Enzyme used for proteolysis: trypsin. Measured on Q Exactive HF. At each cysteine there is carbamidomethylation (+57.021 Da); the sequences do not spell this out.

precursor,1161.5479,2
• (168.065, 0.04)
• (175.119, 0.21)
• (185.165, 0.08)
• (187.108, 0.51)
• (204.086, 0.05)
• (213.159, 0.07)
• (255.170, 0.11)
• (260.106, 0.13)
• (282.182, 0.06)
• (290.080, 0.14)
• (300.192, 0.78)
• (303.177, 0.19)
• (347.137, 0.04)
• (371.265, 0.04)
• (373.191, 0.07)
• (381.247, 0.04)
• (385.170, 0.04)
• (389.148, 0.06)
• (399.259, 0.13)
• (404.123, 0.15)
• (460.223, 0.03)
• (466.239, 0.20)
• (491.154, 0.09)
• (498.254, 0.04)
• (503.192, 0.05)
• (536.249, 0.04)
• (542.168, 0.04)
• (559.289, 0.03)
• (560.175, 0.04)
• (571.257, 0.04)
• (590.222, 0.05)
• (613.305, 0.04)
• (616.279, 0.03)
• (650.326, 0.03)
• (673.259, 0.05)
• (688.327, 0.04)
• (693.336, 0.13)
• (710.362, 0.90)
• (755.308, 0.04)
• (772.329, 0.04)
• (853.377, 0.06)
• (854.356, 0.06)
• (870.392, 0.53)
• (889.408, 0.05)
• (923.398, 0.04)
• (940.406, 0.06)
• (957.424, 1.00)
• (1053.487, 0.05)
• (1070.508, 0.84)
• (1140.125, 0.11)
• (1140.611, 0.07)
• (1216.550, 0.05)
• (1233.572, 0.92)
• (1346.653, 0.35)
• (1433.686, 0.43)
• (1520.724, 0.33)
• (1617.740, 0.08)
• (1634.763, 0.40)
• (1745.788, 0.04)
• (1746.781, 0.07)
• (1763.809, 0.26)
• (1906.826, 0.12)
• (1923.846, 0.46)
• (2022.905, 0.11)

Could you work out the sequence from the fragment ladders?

The precursor has m/z 1161.5479 and charge 2+, which gives a neutral mass of 2321.081 Da.

Stepping through the y ions from the C-terminus, beginning from water plus a proton (19.018):
y1 175.119: +156.101 = R
y2 303.177: +128.058 = Q
y3 466.239: +163.062 = Y
y4 613.305: +147.066 = F
y5 710.362: +97.057 = P
y6 870.392: +160.030 = C(+57.02)
y7 957.424: +87.032 = S
y8 1070.508: +113.084 = L/I
y9 1233.572: +163.064 = Y
y10 1346.653: +113.081 = L/I
y11 1433.686: +87.033 = S
y12 1520.724: +87.038 = S
y13 1634.763: +114.039 = N
y14 1763.809: +129.046 = E
y15 1923.846: +160.037 = C(+57.02)
y16 2022.905: +99.059 = V
The last y ion falls 299.18 short of MH+, which corresponds to an unread stretch

From the N-terminus, the b series, with one proton (1.007) as its origin:
b2 187.108: +186.101 = tentatively S + V, order unknown
b3 300.192: +113.084 = L/I
b4 399.259: +99.067 = V
b5 559.289: +160.030 = C(+57.02)
b6 688.327: +129.038 = E
b8 889.408: +201.081 = tentatively N + S, order unknown

These steps get as far as [186.101]LVCENSSLYLSCPFYQR, leaving the gaps open. L stands for leucine or isoleucine, which have the same mass.

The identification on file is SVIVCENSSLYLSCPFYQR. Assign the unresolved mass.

SV weighs 186.100, for the gap of 186.101.
The whole peptide comes to 2321.082 Da, against 2321.081 measured.

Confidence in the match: 0.99
Marked peaks: 175.119 is y1+, 185.165 is internal VI-CO, 187.108 is b2+, 213.159 is internal VI, 260.106 is internal VC, 282.182 is b3-H2O+, 290.080 is internal CE, 300.192 is b3+, 303.177 is y2+, 371.265 is a4+, 373.191 is internal IVC, 381.247 is b4-H2O+, 389.148 is internal VCE, 399.259 is b4+, 404.123 is internal CEN, 466.239 is y3+, 491.154 is internal CENS, 503.192 is internal VCEN, 536.249 is internal PFYQ, 559.289 is b5+, 613.305 is y4+, 688.327 is b6+, 693.336 is y5-NH3+, 710.362 is y5+, 870.392 is y6+, 889.408 is b8+, 940.406 is y7-NH3+, 957.424 is y7+, 1053.487 is y8-NH3+, 1070.508 is y8+, 1216.550 is y9-NH3+, 1233.572 is y9+, 1346.653 is y10+, 1433.686 is y11+, 1520.724 is y12+, 1617.740 is y13-NH3+, 1634.763 is y13+, 1745.788 is y14-H2O+, 1746.781 is y14-NH3+, 1763.809 is y14+, 1923.846 is y15+, 2022.905 is y16+